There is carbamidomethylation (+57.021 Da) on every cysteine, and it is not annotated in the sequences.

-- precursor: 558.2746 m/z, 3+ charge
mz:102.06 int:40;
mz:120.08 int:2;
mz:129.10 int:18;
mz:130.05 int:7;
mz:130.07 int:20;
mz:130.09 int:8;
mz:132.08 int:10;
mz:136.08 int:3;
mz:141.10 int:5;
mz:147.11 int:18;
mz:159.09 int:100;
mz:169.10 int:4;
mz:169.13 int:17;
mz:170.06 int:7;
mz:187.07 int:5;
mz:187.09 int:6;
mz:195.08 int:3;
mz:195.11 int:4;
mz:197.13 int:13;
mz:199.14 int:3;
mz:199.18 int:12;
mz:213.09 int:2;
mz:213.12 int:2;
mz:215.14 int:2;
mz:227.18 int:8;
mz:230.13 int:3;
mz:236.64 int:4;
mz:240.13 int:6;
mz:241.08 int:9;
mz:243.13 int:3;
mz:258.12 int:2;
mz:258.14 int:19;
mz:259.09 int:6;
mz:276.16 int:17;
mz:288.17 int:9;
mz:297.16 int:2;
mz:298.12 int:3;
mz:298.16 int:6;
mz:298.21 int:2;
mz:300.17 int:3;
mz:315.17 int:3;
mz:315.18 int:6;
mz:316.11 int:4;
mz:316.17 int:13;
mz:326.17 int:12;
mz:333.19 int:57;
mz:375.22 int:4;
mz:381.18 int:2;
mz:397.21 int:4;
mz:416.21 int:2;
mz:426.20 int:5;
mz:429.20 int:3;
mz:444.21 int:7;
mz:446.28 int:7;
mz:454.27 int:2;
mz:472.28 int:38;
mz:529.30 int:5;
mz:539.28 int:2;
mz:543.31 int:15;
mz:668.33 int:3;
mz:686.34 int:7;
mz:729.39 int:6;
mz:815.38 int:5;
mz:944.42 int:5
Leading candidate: KGEELEEEWAPVEK
Est. probability: 99%
PTMs: none | Monoisotopic mass: 1671.7992 Da | Precursor mass error: +1.7 ppm | Bonds covered: 10 of 13 | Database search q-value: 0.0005 | From protein: Adipocyte enhancer-binding protein 1 (Aebp1, Q640N1) | Protein positions: 360-373 | Taxon: Mus musculus
Assignments: 102.06 [immonium E], 129.10 [y1-H2O], 130.09 [y1-NH3], 147.11 [y1], 159.09 [immonium W], 169.10 [b2-NH3], 169.13 [PV-CO internal], 187.07 [GE internal], 197.13 [PV internal], 215.14 [EL-CO internal], 230.13 [WA-CO internal], 236.64 [y4^2], 241.08 [EE-H2O internal], 243.13 [EL internal], 258.12 [WA internal], 258.14 [y2-H2O], 259.09 [EE internal], 276.16 [y2], 297.16 [b3-H2O], 315.17 [b3], 316.11 [GEE internal], 326.17 [PVE internal], 375.22 [y3], 397.21 [APVE internal], 416.21 [a4], 426.20 [b4-H2O], 429.20 [GEEL internal], 444.21 [b4], 454.27 [y4-H2O], 472.28 [y4], 539.28 [b5-H2O], 543.31 [y5], 668.33 [b6-H2O], 686.34 [b6], 729.39 [y6], 815.38 [b7], 944.42 [b8]

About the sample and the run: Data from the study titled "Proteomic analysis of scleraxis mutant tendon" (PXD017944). Organism: Mus musculus. Enzyme: trypsin. These spectra were measured on Q Exactive.